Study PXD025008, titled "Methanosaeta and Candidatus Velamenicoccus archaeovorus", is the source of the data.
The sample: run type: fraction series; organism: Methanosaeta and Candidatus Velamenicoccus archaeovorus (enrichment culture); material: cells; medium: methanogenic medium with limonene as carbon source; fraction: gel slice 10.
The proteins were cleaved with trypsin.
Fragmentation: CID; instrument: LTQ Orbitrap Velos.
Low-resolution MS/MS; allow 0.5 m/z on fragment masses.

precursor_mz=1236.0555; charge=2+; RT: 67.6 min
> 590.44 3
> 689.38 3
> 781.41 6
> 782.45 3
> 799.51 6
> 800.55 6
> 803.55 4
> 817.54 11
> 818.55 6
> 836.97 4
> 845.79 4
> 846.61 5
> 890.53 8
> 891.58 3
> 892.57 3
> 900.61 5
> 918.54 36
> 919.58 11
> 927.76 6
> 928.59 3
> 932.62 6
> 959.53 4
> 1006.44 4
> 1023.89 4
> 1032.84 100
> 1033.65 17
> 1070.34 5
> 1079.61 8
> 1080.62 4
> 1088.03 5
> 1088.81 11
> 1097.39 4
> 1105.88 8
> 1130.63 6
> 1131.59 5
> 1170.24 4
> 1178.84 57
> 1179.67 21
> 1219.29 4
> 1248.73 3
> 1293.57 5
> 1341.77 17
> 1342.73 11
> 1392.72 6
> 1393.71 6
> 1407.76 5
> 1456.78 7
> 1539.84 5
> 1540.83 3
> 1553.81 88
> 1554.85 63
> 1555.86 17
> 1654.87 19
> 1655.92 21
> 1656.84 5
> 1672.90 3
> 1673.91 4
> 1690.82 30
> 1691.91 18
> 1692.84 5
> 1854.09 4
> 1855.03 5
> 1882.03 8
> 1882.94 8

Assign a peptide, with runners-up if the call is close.
DYEPLYHPDYVFDQVEQADK, high

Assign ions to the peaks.
* 689.38 = y6+
* 781.41 = b6+
* 782.45 = b6+ 13C
* 799.51 = y7-H2O+
* 800.55 = y7-NH3+
* 817.54 = y7+
* 818.55 = y7+ 13C
* 890.53 = a7+
* 900.61 = b7-H2O+
* 918.54 = b7+
* 919.58 = b7+ 13C
* 927.76 = y15++
* 932.62 = y8+
* 1032.84 = y17++
* 1079.61 = y9+
* 1080.62 = y9+ 13C
* 1130.63 = b9+
* 1131.59 = b9+ 13C
* 1178.84 = y10+ or y19++
* 1293.57 = b10+
* 1341.77 = y11+
* 1342.73 = y11+ 13C
* 1392.72 = b11+
* 1393.71 = b11+ 13C
* 1456.78 = y12+
* 1539.84 = b12+
* 1540.83 = b12+ 13C
* 1553.81 = y13+
* 1554.85 = y13+ 13C
* 1654.87 = b13+
* 1655.92 = b13+ 13C
* 1672.90 = y14-H2O+
* 1673.91 = y14-NH3+
* 1690.82 = y14+
* 1691.91 = y14+ 13C
* 1882.03 = b15+
* 1882.94 = b15+ 13C

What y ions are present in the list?
y6, y7, y8, y9, y11, y12, y13, y14, y15 and y17.

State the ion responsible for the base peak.
m/z 1032.84 represents y17++, namely the last 17 residues (PLYHPDYVFDQVEQADK), charge 2+.

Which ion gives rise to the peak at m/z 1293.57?
Identity of m/z 1293.57: b10+ - the first 10 residues (DYEPLYHPDY), charge 1+.

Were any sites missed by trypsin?
None present.